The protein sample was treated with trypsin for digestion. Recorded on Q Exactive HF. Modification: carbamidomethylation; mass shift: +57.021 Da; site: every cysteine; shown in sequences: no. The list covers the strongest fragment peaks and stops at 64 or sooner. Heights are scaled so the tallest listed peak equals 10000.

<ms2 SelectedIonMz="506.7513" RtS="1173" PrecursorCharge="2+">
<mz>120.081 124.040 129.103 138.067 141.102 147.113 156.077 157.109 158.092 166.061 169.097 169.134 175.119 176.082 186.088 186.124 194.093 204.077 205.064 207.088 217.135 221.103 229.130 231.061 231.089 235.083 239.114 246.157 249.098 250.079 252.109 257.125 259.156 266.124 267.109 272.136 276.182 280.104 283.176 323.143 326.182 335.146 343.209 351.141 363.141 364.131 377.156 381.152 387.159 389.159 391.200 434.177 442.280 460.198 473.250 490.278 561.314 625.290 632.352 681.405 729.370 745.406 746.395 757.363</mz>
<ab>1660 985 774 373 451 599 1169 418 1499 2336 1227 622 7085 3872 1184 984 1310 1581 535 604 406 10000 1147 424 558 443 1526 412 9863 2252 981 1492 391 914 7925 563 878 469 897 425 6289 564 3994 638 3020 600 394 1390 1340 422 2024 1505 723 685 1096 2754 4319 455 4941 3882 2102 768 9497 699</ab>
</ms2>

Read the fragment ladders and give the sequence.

The precursor at m/z 506.7513 with charge 2+ has a neutral mass of 1011.488 Da.

y-ion series, C-terminus onward, starting at 19.018 (water plus a proton):
y1 175.119: +156.101 = R
y2 246.157: +71.038 = A
y3 343.209: +97.052 = P
y4 490.278: +147.069 = F
y5 561.314: +71.036 = A
y6 632.352: +71.038 = A
y7 746.395: +114.043 = N
Gap from the last y ion to MH+: 266.10 = maybe E + H; order not shown

We read the b series from the N-terminus, starting from a proton (1.007):
b2 267.109: +266.102 = maybe E + H; order not shown
b3 381.152: +114.043 = N

From these steps alone: <266.102>NAAFPAR.

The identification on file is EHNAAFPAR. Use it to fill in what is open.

266.102: EH, 266.102 by calculation
Whole peptide: calculated 1011.489 Da, measured 1011.488.

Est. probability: 99%
Fragment matches:
175.119 y1+
246.157 y2+
343.209 y3+
490.278 y4+
561.314 y5+
632.352 y6+
746.395 y7+
267.109 b2+
381.152 b3+
157.109 y1-H2O+
158.092 y1-NH3+
229.130 y2-NH3+
326.182 y3-NH3+
473.250 y4-NH3+
729.370 y7-NH3+
249.098 b2-H2O+
363.141 b3-H2O+
434.177 b4-H2O+
239.114 a2+
141.102 int PA-CO
169.097 int PA
186.088 int NA
252.109 int HN
257.125 int NAA
120.081 imm F